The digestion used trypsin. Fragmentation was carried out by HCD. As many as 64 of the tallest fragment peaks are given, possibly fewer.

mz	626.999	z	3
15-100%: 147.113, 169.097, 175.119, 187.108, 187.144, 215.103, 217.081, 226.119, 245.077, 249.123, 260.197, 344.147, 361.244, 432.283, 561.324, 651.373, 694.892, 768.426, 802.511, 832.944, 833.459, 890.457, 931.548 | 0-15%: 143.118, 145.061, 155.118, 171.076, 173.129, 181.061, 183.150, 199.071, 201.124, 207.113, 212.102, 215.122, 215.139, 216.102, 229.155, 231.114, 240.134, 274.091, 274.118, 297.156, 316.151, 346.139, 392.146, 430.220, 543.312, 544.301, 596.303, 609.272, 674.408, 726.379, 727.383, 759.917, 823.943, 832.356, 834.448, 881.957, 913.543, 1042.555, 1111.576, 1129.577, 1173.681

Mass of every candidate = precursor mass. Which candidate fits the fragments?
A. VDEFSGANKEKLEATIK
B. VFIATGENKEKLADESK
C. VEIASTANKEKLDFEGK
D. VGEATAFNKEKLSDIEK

Answer A: VDEFSGANKEKLEATIK. Looking at matched b and y ions, we get 16 for A, 2 for B, 2 for C and 2 for D.

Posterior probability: 0.99
Matched peaks:
147.113  y1
260.197  y2
361.244  y3
432.283  y4
561.324  y5
674.408  y6
802.511  y7
931.548  y8
1173.681  y10
651.373  y12 2+
694.892  y13 2+
768.426  y14 2+
832.944  y15 2+
890.457  y16 2+
215.103  b2
344.147  b3
543.312  y5-H2O
544.301  y5-NH3
913.543  y8-H2O
759.917  y14-NH3 2+
823.943  y15-H2O 2+
881.957  y16-NH3 2+
187.108  a2
316.151  a3
145.061  internal SG
187.144  internal TI-CO
215.139  internal TI
217.081  internal DE-CO
245.077  internal DE
392.146  internal DEF